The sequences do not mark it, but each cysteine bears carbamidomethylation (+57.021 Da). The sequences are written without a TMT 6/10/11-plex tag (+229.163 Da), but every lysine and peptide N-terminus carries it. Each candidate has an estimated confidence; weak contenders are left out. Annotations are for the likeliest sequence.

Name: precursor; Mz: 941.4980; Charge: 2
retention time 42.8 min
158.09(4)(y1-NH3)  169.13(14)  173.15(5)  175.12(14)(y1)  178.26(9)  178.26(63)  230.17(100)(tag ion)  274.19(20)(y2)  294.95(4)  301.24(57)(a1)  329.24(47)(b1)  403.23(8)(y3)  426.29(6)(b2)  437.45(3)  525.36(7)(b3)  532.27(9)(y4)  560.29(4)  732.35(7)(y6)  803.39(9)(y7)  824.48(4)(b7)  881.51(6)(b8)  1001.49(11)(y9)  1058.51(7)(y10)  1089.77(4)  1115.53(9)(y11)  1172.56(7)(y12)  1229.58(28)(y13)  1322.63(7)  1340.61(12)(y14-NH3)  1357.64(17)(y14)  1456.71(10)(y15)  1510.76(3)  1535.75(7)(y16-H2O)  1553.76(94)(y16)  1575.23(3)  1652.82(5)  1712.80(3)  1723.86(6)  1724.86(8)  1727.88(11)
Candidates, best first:
- VPVQGGGGPTAAEEEVR | secure, 99%
Modifications: only the fixed ones
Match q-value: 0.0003
Taxon: Cricetulus griseus
Order taken from the database: P9-T10, A12-E13

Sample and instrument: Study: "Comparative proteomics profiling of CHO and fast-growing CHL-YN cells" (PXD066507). The sample under study is from Cricetulus griseus. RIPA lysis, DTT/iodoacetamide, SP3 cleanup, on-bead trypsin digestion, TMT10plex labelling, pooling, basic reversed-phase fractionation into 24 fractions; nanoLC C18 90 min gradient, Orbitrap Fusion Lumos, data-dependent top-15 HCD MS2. Sample details: tmt channels: CHO-K1-IgG cells, CHL-YN-IgG cells, lung tissue (triplicates); fraction: 23. The digestion used trypsin. The instrument was Orbitrap Fusion Lumos, and the fragmentation method was HCD.